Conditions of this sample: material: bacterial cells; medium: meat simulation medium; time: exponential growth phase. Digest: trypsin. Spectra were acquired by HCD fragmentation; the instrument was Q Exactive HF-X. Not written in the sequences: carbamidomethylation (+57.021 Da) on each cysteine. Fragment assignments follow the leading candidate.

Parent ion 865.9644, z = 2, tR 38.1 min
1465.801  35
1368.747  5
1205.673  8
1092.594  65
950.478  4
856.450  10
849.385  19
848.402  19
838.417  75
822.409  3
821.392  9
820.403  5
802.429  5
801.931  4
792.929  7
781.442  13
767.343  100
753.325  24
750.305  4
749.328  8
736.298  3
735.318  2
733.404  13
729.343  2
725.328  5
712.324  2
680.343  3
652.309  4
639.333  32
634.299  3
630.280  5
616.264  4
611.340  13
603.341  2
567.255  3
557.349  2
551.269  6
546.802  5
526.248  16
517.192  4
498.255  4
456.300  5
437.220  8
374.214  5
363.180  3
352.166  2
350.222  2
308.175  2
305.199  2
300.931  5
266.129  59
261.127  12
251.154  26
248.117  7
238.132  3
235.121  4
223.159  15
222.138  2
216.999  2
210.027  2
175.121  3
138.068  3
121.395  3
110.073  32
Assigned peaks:
m/z 1092.594: y10+
m/z 266.129: b3+
m/z 1465.801: y13+
m/z 110.073: H immonium
m/z 639.333: b6+
m/z 526.248: b5+
m/z 733.404: y13++
m/z 781.442: y7+
m/z 611.340: a6+
m/z 261.127: int. PY
m/z 1205.673: y11+
m/z 248.117: b3-H2O+
m/z 792.929: y14-H2O++
m/z 546.802: y10++
m/z 374.214: int. PYI
m/z 1368.747: y12+
m/z 456.300: y4+
m/z 802.429: y14++ isotope
m/z 801.931: y14++
m/z 498.255: a5+
m/z 235.121: int. HP
m/z 950.478: b9+
m/z 175.121: y1+
m/z 363.180: b4+
m/z 238.132: a3+
m/z 557.349: y5+
m/z 603.341: y11++
Best match: AGHPYIPVDSHTPLAR (prob. 99%)
Error: +14.0 ppm
Explained intensity: 48%
Protein match: D-alanine--D-alanyl carrier protein ligase (dltA, A0A1D2LZF9)
Location: 75-90
Measured neutral mass: 1729.914 Da